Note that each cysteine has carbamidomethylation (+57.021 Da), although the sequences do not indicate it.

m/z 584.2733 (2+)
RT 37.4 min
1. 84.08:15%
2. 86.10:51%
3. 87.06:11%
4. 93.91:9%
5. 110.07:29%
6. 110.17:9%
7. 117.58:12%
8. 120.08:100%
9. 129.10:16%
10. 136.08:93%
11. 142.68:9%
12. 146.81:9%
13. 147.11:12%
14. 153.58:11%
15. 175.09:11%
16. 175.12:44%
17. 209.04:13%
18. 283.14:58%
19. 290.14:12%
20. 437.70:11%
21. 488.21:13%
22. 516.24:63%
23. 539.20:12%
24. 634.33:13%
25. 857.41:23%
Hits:
  FYNNLPEDR | high, 99%
Share of listed intensity explained: 69%
Backbone bonds with an ion: 4 of 8
Protein's organism: Nitrospira moscoviensis
Precursor neutral mass: 1166.532 Da
Order not shown by the fragments: F1-Y2, N3-L5, P6-E7
Peak identities:
m/z 175.12: y1
m/z 290.14: y2
m/z 516.24: y4
m/z 857.41: y7
m/z 283.14: a2
m/z 86.10: L/I immonium
m/z 87.06: N immonium
m/z 120.08: F immonium
m/z 136.08: Y immonium

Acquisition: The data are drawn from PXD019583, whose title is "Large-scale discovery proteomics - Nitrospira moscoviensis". The analysed material came from Nitrospira moscoviensis. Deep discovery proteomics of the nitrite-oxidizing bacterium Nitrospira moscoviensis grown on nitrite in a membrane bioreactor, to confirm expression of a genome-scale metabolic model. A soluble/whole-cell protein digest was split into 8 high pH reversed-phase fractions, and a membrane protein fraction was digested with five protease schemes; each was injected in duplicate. Sample conditions: run type: fraction series; strain: M-1; genome: NZ_CP011801.1; material: cells; medium: NOB mineral salts medium with nitrite; setting: membrane bioreactor, steady state; extract: soluble protein fraction, high pH reversed-phase fractionated; fraction: high pH fraction 8. The peptides come from proteins digested with trypsin. The measurements were made on Q Exactive.